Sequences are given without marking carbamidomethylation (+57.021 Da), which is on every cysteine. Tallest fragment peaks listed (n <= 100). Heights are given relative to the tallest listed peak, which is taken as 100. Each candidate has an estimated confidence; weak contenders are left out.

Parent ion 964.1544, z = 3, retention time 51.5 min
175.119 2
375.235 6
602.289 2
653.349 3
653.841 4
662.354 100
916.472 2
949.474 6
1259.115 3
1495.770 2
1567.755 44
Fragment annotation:
| m/z | ion |
|---|---|
| 175.12 | y1 +R |
| 375.24 | y3 +VT |
| 916.47 | y8 |
| 662.35 | y12^2 |
| 602.29 | b6 |
| 1567.76 | b15 |
| 653.35 | y12-H2O^2 |
| 653.84 | y12-NH3^2 |
Peptide: ASEASRPIMAQNPVDPPGRPEVTDVTR
Chance of being right: 60%
Alternative assignments: none of these, 40%
Observed mass: 2889.441 Da

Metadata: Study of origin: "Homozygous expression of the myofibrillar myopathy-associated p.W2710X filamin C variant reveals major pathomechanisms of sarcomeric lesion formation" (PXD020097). The sample derives from Mus musculus. Experimental condition: material: soleus muscle fiber sarcoplasm, laser-microdissected; extract: tryptic digest. Protease for the digest: trypsin. Acquisition was done on Q Exactive.